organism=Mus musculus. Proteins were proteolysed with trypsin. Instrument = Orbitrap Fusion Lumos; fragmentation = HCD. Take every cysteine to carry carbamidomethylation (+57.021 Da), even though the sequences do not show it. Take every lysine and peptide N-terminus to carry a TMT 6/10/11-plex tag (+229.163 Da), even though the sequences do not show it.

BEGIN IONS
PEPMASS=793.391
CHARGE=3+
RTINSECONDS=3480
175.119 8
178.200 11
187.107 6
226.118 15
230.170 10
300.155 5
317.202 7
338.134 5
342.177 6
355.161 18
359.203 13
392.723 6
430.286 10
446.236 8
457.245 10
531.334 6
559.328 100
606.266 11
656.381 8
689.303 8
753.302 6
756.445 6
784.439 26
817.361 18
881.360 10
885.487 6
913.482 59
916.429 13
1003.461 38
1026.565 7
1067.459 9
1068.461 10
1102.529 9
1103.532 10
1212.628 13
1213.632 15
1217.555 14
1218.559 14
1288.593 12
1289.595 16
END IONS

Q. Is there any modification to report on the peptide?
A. Yes, the peptide has oxidation on M14.

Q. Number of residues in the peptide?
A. 19 residues long.

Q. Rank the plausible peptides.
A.
1) SLEPQEIADVSVQM(ox)CSPSR (firm, 99%)

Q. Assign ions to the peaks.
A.
y1	175.119
y3	359.203
y4	446.236
y5	606.266
y6	753.302
y7	881.360
y9	1067.459
b1	317.202
b2	430.286
b3	559.328
b4	656.381
b5	784.439
b6	913.482
b7	1026.565
b9	1212.628
y3-NH3	342.177
y6-CH4SO	689.303
y7-CH4SO	817.361
y8-CH4SO	916.429
y9-CH4SO	1003.461
y10-CH4SO	1102.529
y11-CH4SO	1217.555
y12-CH4SO	1288.593
a3	531.334
a5	756.445
a6	885.487
int VS	187.107
int PQ	226.118
int IAD	300.155
int EPQ	355.161
intact tag	230.170
y9 13C	1068.461
y10-CH4SO 13C	1103.532
b9 13C	1213.632
y11-CH4SO 13C	1218.559
y12-CH4SO 13C	1289.595

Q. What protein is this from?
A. Protein ILRUN (Ilrun, Q3TT38), residues 133 to 151.

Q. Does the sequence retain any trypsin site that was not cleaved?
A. No site was missed.

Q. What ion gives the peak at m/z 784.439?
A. The signal at m/z 784.439 corresponds to b5, namely the first 5 residues (SLEPQ), charge 1+.

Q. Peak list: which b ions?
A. b1, b2, b3, b4, b5, b6, b7 and b9.